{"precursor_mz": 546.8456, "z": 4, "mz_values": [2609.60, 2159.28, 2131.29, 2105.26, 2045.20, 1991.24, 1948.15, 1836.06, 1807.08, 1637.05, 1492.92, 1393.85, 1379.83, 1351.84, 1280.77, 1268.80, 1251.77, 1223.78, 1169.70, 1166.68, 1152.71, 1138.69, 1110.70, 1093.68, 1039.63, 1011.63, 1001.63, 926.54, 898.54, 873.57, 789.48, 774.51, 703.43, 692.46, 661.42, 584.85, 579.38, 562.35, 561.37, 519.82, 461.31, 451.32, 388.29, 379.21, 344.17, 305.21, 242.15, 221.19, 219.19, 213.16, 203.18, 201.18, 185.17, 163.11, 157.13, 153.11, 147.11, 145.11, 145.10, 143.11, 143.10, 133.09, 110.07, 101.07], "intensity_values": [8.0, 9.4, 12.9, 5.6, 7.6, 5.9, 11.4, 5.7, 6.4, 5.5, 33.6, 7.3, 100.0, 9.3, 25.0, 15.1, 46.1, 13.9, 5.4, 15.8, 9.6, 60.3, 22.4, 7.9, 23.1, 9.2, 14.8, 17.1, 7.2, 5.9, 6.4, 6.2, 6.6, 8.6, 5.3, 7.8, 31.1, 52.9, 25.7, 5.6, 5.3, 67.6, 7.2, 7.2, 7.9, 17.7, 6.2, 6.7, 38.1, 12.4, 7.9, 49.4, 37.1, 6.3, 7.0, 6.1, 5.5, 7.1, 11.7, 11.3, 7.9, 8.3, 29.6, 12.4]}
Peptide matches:
#1 VIEK[+304.2054]VQHIQLLQK[+304.2054] [99%]
Theoretical neutral mass: 2183.3615 Da
Mass error: -3.8 ppm
Intensity explained: 60%
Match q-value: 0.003
Taxon: Homo sapiens
Observed mass: 2183.353 Da
What each peak is: imm. Q at 101.07, imm. H at 110.07, a2+ at 185.17, b2+ at 213.16, internal-IQ at 242.15, intact tag at 305.21, internal-QHI at 379.21, y1+ at 451.32, y2-H2O+ at 561.37, y2-NH3+ at 562.35, y2+ at 579.38, internal-EK[+304.2054]V at 661.42, y3+ at 692.46, b4+ at 774.51, internal-EK[+304.2054]VQ at 789.48, b5+ at 873.57, b6+ at 1001.63, a7+ at 1110.70, b7+ at 1138.69, a8+ at 1223.78, b8+ at 1251.77, a9+ at 1351.84, b9+ at 1379.83, y9-NH3+ at 1393.85, b10+ at 1492.92

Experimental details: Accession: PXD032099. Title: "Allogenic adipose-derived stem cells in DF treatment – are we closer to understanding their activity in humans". Sample origin: Homo sapiens. The protein sample was treated with trypsin for digestion. Acquisition instrument: Q Exactive. Processing: isotope clusters collapsed and converted to charge 1; other peaks left as measured.